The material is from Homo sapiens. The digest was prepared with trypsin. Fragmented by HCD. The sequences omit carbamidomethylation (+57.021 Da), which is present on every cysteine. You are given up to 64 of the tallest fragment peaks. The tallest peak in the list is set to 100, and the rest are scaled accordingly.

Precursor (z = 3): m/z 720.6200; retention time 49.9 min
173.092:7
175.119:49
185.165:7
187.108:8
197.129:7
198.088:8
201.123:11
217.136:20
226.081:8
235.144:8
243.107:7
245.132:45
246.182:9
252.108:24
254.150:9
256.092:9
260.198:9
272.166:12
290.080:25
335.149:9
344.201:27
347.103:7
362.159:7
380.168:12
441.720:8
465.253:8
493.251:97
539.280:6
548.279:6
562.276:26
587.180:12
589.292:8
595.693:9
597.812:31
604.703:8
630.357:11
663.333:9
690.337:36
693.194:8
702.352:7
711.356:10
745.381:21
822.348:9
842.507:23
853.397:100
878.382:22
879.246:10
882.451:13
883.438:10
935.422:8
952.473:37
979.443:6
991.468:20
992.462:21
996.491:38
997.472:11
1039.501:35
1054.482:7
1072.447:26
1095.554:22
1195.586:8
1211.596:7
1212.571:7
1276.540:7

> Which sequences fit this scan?
CECQDGENQSVYQNLCR
Chance of being right: 99%

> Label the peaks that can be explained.
y1 = 175.12 | b2 = 290.08 | y2 = 335.15 | y4 = 562.28 | y5 = 690.34 | b5 = 693.19 | y6 = 853.40 | y7 = 952.47 | y8 = 1039.50

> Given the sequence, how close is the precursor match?
By calculation the m/z is 720.6228, which means an error of -3.9 ppm.